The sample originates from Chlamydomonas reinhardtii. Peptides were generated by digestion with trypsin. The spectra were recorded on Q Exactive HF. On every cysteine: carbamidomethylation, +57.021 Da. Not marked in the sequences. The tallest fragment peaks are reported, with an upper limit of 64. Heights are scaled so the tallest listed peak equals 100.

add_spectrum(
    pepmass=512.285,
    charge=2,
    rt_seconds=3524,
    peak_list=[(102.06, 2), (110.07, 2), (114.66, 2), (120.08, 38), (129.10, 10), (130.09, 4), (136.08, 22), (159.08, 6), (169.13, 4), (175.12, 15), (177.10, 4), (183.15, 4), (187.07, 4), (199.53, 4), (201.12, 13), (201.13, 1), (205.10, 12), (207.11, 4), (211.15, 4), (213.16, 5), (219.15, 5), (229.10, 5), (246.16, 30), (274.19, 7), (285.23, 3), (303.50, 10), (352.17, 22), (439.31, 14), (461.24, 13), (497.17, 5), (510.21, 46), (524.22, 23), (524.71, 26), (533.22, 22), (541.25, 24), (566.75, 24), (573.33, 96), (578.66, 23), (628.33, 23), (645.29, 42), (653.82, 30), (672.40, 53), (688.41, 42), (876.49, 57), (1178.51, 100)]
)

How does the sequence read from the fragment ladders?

The precursor ion at m/z 512.285 carries charge 2+, so its neutral mass is 1022.555 Da.

y ions, from the C-terminus, starting at water plus a proton (19.018):
y1 175.12: +156.10 = R
y2 246.16: +71.04 = A
y? 573.33: +327.17 = a gap (residues unknown)
y? 672.40: +99.07 = V
y? 876.49: +204.09 = a gap that could be F + G
From the end of the y ladder to the whole peptide (MH+): 147.07 = F

The b ladder begins at 1.007 (a proton) and is read from the N-terminus:
b2 205.10: +204.09 = a gap that could be F + G
b3 352.17: +147.07 = F

b 205.10 plus y 876.49 differs from the neutral mass plus two protons by 57.02 = G

Reading, N- to C-terminus: FGFV{327.17}AR (unresolved stretches are given as masses).

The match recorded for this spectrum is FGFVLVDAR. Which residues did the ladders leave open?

327.17: LVD, 327.179 by calculation
The peptide's calculated mass is 1022.555 Da.

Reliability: 99%
Explained peaks: {"120.08": "Imm-F", "175.12": "y1", "177.10": "a2", "205.10": "b2", "246.16": "y2", "352.17": "b3", "573.33": "y5", "672.40": "y6", "876.49": "y8"}